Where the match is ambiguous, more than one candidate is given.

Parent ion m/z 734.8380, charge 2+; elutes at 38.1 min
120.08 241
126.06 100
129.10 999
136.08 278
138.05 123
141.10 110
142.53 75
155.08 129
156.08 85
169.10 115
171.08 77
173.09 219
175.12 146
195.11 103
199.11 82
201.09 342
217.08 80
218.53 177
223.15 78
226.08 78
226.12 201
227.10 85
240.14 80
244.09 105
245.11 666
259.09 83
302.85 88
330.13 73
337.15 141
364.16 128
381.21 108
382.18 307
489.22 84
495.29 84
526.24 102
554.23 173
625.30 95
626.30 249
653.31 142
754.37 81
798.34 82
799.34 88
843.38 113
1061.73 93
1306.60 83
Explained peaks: [(245.11, "y(2) +PE"), (382.18, "y(3) +H"), (626.30, "y(5) +PF"), (798.34, "y(7) +GD"), (201.09, "b(2) +AE"), (330.13, "b(3) +E"), (843.38, "b(8)"), (227.10, "y(2)-18"), (364.16, "y(3)-18"), (173.09, "a(2)"), (120.08, "F immonium")]
Putative peptide: AEENKVGDPFHPE
Confidence: 0.99
PTMs: none | Chemical formula: C64H93N17O23 | Precursor mass error: -1.1 ppm | Matched intensity: 35% | Cleavages seen: 6 of 12 | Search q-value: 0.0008 | Specificity: one end was not made by the enzyme | Order not fixed by the main ion series: A1-E2, N4-V6, G7-D8, P9-F10, P12-E13

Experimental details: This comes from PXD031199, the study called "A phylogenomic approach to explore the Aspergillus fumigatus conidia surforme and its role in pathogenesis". For digestion, trypsin was used. Spectra from Q Exactive HF.